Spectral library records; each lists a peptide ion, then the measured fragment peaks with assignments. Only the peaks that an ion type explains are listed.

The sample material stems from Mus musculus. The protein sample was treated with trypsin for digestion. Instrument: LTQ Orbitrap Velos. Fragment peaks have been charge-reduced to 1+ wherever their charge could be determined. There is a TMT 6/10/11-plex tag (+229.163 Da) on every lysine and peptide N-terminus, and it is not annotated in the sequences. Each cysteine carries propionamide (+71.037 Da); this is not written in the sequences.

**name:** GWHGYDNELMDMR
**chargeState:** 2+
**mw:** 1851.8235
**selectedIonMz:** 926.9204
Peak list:
(110.072,7) (H immonium);(175.120,18) (y1+);(230.173,17) (whole tag);(287.193,15) (b1+);(289.135,5) (y2-NH3+);(306.162,100) (y2+)
(445.279,14) (a2+);(473.273,17) (b2+);(530.253,8) (b7++);(582.338,11) (a3+);(610.332,15) (b3+);(830.418,4) (b5+)
(908.404,19) (y7+);(945.455,10) (b6+);(1059.497,6) (b7+);(1186.493,4) (y9+);(1188.540,11) (b8+);(1243.518,23) (y10+)
(1380.592,7) (y11+);(1547.699,21) (b11+);(1852.845,42) (precursor+)
Assignment confidence: 99%

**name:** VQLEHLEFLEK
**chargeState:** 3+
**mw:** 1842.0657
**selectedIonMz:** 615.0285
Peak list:
(110.072,66) (H immonium);(120.081,8) (F immonium);(230.171,12) (whole tag);(243.136,9) (int. LE);(376.278,21) (y1+);(457.300,5) (b2+)
(505.322,40) (y2+);(570.381,8) (b3+);(613.345,36) (b8++);(618.407,33) (y3+);(699.430,65) (b4+);(765.478,39) (y4+)
(836.487,100) (b5+);(894.518,57) (y5+);(949.573,22) (b6+);(1007.613,14) (y6+);(1078.619,47) (b7+);(1843.095,54) (precursor+)
Assignment confidence: 99%

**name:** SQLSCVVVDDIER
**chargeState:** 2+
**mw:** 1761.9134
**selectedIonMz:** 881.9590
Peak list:
(175.120,79) (y1+);(230.171,100) (whole tag);(289.207,12) (a1+);(317.202,30) (b1+);(417.245,49) (y3+);(445.262,41) (b2+)
(530.349,12) (a3+);(532.276,56) (y4+);(645.383,25) (b4+);(819.424,23) (b5+);(873.454,13) (precursor-NH3++);(918.500,25) (b6+)
(1205.594,30) (y10+);(1346.683,21) (b10+);(1762.922,82) (precursor+)
Assignment confidence: 90%